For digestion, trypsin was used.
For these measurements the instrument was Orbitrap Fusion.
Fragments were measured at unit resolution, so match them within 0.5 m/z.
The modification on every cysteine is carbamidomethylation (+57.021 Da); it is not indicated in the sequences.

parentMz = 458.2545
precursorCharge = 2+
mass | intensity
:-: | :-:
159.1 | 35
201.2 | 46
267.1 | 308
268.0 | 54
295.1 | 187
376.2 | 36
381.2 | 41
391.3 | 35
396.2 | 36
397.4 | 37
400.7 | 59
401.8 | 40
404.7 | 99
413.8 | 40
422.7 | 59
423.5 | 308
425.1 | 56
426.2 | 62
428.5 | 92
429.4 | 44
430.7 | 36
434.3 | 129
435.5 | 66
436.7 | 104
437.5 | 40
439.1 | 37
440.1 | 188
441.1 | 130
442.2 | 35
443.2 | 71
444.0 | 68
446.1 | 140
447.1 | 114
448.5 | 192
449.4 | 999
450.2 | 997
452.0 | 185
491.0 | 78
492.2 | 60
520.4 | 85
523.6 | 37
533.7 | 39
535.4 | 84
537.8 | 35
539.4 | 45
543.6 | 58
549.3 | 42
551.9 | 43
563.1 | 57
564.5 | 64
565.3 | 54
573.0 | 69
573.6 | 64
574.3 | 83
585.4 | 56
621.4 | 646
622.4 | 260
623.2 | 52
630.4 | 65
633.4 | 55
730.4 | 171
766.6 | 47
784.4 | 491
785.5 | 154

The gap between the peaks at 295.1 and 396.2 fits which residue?
The peaks are 101.1 apart, matching threonine (T) with residue mass 101.0.

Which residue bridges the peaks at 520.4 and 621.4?
A residue mass of 101.0, that of threonine (T), matches the observed gap of 101.0.

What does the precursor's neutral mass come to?
The value is 914.494 Da, the product of (m/z − 1.00728) and 2.

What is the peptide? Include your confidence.
MYTLLFK (prob. 0.95)

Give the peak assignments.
{"y4": 520.4, "y5": 621.4, "y6": 784.4, "b2": 295.1, "b3": 396.2, "y6-H2O": 766.6, "a2": 267.1, "precursor-H2O(2+)": 449.4, "y6 iso1": 785.5}

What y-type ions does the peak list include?
y4, y5 and y6.

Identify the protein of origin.
Uncharacterized protein (KP509_22G072500, A0A8T2S909), residues 168 to 174.

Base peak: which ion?
The peak at m/z 449.4 is precursor-H2O(2+): the whole peptide after loss of water.